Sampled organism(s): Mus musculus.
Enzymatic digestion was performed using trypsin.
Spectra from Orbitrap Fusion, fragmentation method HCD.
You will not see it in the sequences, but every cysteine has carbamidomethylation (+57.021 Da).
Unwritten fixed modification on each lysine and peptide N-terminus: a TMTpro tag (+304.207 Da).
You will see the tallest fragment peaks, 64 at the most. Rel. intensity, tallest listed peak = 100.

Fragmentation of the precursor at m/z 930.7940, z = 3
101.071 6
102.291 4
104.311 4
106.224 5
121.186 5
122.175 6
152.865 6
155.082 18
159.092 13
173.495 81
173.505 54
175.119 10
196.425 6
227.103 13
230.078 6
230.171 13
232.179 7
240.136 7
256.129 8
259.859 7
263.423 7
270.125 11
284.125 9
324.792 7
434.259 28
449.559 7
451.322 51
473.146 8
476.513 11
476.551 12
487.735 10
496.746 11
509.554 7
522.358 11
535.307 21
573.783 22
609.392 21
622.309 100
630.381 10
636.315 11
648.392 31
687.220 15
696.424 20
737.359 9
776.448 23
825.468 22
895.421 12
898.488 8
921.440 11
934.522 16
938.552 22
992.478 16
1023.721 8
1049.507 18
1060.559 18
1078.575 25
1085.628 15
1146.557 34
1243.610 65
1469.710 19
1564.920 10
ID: ETIQGTGSWGPEPPGPGTTYSNPR (99%)
Modified residues: only the fixed ones
Chemical formula: C116[13C]7H185N31[15N]2O41
Calculated mass: 2789.3581 Da
Explained intensity: 53%
Bond coverage: 14 of 23
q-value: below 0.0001
Protein's organism: Mus musculus
Precursor neutral mass: 2789.360 Da
Interpreted peaks:
immonium Q: 101.071
internal-GP: 155.082
immonium W: 159.092
y1+: 175.119
internal-PE: 227.103
internal-PGT: 256.129
internal-GPE: 284.125
b1+: 434.259
y9-H2O++: 487.735
y9++: 496.746
b2+: 535.307
y11++: 573.783
y12++: 622.309
b3-H2O+: 630.381
y5+: 636.315
b3+: 648.392
y6+: 737.359
b4+: 776.448
b6+: 934.522
y9+: 992.478
y10+: 1049.507
b8-H2O+: 1060.559
b8+: 1078.575
y11+: 1146.557
y12+: 1243.610
y14+: 1469.710